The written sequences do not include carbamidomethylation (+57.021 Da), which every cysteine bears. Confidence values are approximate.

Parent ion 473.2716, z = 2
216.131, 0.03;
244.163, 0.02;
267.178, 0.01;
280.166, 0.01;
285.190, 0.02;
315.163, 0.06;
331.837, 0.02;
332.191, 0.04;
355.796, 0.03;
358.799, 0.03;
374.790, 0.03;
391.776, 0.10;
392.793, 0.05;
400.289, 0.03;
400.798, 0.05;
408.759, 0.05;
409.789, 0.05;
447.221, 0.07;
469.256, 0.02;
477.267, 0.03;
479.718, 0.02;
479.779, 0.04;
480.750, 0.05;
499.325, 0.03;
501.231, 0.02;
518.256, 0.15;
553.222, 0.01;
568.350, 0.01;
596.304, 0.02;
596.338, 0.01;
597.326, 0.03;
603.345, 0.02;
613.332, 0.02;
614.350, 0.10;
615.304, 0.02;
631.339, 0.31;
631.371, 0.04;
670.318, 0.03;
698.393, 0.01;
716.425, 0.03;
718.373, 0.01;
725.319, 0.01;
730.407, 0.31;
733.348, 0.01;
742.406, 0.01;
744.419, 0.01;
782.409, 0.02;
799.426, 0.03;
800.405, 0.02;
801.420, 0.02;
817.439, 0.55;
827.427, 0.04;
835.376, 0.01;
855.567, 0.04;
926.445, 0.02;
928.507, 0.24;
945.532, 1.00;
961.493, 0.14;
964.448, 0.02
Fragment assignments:
332.191,y3
447.221,y4
518.256,y5
631.339,y6
730.407,y7
817.439,y8
216.131,b2
499.325,b5
614.350,b6
742.406,b7
799.426,b8
315.163,y3-17
501.231,y5-17
613.332,y6-18
800.405,y8-17
596.338,b6-18
597.326,b6-17
782.409,b8-17
945.532,precursor
Call: KSVLADQGK (firm)
Modifications: none
Molecular formula: C40H72N12O14
Calculated mass: 944.5291 Da
Mass error: -0.5 ppm
Bonds covered: 8 of 8
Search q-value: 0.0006
Protein: Bcl-2-associated transcription factor 1 (Bclaf1, Q8K019)
Position in protein: 411-419
Species: Mus musculus
Stretches of unproven order: none

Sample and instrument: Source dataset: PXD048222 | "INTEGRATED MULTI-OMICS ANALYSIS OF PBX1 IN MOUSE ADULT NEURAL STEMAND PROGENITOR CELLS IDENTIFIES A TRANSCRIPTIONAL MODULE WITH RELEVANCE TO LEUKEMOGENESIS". Sample: Mus musculus. The protein sample was treated with trypsin for digestion. The peptides were measured on timsTOF Pro 2. Fragments with a clear isotope pattern were recalculated as singly charged ions.